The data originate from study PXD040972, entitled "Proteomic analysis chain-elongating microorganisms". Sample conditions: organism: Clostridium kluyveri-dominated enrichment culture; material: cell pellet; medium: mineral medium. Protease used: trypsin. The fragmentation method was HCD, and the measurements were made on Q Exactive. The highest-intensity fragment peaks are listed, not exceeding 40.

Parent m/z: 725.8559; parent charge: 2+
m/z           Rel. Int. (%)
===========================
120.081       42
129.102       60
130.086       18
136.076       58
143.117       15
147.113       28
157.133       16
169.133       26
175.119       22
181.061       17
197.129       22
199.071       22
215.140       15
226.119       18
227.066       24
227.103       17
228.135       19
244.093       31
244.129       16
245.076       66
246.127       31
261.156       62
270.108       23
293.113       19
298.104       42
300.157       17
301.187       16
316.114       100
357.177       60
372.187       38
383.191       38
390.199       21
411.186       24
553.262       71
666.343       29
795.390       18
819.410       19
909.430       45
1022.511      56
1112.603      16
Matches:
  EDALLNEIYENK	99%
Modifications: none
Chemical formula: C63H99N15O24
Calculated mass: 1449.6987 Da
Mass error: -1.0 ppm
Share of listed intensity explained: 71%
Bonds covered: 10 of 11
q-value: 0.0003
Precursor neutral mass: 1449.697 Da
Assignments: y_1 at 147.113, y_2 at 261.156, y_3 at 390.199, y_4 at 553.262, y_5 at 666.343, y_6 at 795.390, y_7 at 909.430, y_8 at 1022.511, b_2 at 245.076, b_3 at 316.114, y_1-H2O at 129.102, y_1-NH3 at 130.086, y_2-NH3 at 244.129, y_3-H2O at 372.187, b_2-H2O at 227.066, b_3-H2O at 298.104, b_4-H2O at 411.186, internal LN at 228.135, internal NE at 244.093, internal YE at 293.113, internal DAL at 300.157, internal LNE at 357.177, immonium Y at 136.076